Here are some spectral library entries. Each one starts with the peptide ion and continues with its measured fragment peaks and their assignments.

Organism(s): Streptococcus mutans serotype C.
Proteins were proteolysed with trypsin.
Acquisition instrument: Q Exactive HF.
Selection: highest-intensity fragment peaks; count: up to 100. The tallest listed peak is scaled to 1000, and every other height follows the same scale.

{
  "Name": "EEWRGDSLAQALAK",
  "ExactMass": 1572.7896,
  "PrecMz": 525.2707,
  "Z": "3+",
  "mz": [110.072, 120.081, 129.066, 129.102, 130.066, 130.087, 136.075, 141.103, 143.118, 147.113, 157.134, 159.078, 159.092, 172.107, 173.129, 175.120, 183.077, 185.129, 185.165, 187.087, 195.077, 199.181, 200.104, 200.139, 201.124, 213.087, 215.139, 217.074, 217.099, 218.150, 231.098, 241.083, 242.078, 243.136, 253.094, 271.140, 296.161, 313.186, 329.156, 331.235, 342.178, 384.225, 402.272, 421.677, 441.718, 480.710, 513.306, 515.234, 530.331, 580.747, 581.262, 583.263, 598.305, 601.367, 602.272, 638.262, 640.276, 658.352, 695.778, 745.373, 755.307, 773.316, 797.369, 814.346, 824.326, 826.359, 842.343, 860.351, 927.431, 955.421, 1026.461, 1141.607],
  "intensity": [207, 284, 65, 865, 62, 285, 486, 42, 58, 459, 154, 65, 328, 47, 142, 177, 51, 70, 64, 59, 77, 43, 287, 84, 75, 84, 77, 175, 103, 476, 196, 80, 54, 53, 183, 482, 78, 86, 66, 258, 60, 173, 496, 57, 50, 47, 324, 92, 256, 156, 48, 174, 92, 1000, 66, 64, 52, 58, 195, 150, 683, 160, 153, 139, 293, 54, 783, 183, 175, 217, 50, 47],
  "ion": ["", "", "", "y1-18", "", "y1-17", "", "", "", "y1", "int. LA-28", "", "imm. W", "int. AQ-28", "", "", "", "int. LA", "", "", "", "", "int. AQ", "y2-18", "y2-17", "", "", "", "", "y2", "a2", "b2-18", "", "", "", "int. AQA", "", "int. LAQ", "int. RGD", "y3", "", "int. LAQA", "y4", "b7-18(2+)", "", "", "y5-17", "int. WRGD", "y5", "", "", "b4-18", "", "y6", "", "", "b5-18", "y12(2+)", "", "", "b6-18", "b6", "", "", "", "", "b7-18", "b7", "", "b8-18", "b9-18", ""]
}
Match confidence: very strong

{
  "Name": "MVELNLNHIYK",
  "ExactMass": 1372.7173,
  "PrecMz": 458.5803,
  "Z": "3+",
  "mz": [102.055, 104.053, 110.072, 112.087, 120.081, 129.102, 130.086, 136.076, 147.113, 158.100, 173.128, 175.119, 197.128, 199.181, 201.123, 203.121, 215.114, 215.139, 215.766, 227.174, 228.134, 229.119, 231.117, 243.132, 252.110, 303.697, 310.176, 339.167, 365.193, 375.238, 423.270, 441.282, 474.301, 560.318, 564.331, 592.319, 674.360, 787.448, 901.481],
  "intensity": [102, 694, 235, 72, 303, 497, 196, 295, 315, 604, 52, 291, 222, 77, 228, 1000, 181, 389, 440, 75, 57, 176, 63, 52, 75, 87, 206, 97, 180, 58, 182, 104, 74, 62, 60, 83, 195, 73, 196],
  "ion": ["imm. E", "imm. M", "imm. H", "", "", "y1-18", "y1-17", "imm. Y", "y1", "", "", "", "", "", "int. VE-28", "a2", "", "int. EL-28", "", "", "int. LN", "int. VE", "b2", "int. EL", "int. NH", "", "y2", "", "int. LNH", "", "", "", "", "y4", "", "", "y5", "y6", "y7"]
}
Match confidence: very strong

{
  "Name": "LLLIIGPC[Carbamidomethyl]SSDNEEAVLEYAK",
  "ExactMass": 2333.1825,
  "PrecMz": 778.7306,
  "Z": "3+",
  "mz": [175.119, 183.148, 185.165, 199.180, 201.123, 218.149, 227.175, 228.133, 229.116, 230.095, 231.113, 243.133, 244.092, 258.090, 284.195, 295.237, 300.155, 303.703, 315.111, 340.258, 373.144, 381.212, 397.279, 408.319, 425.347, 453.340, 464.283, 492.239, 510.254, 510.360, 511.251, 547.182, 566.423, 604.197, 623.338, 722.412, 754.438, 793.441, 847.283, 922.481, 956.551, 959.306, 1051.521, 1077.523, 1089.391, 1165.584, 1166.557, 1367.626, 1454.649],
  "intensity": [35, 28, 37, 486, 143, 131, 1000, 37, 58, 51, 42, 108, 40, 51, 53, 106, 59, 60, 156, 937, 33, 340, 99, 41, 183, 356, 37, 38, 269, 44, 33, 45, 42, 106, 448, 245, 138, 323, 114, 297, 42, 38, 55, 40, 43, 45, 43, 113, 108],
  "ion": ["", "", "", "a2", "y2-17", "y2", "b2", "", "", "int. PC[Carbamidomethyl]-28", "", "int. LE", "int. NE", "int. PC[Carbamidomethyl]", "int. IIG", "", "int. EAV", "", "int. GPC[Carbamidomethyl]", "b3", "", "y3", "int. LIIG", "", "a4", "b4", "", "y4-18", "y4", "", "", "int. PC[Carbamidomethyl]SSD", "b5", "", "y5", "y6", "", "y7", "", "y8", "", "", "y9", "", "", "y10", "", "y12", "y13"]
}
Match confidence: strong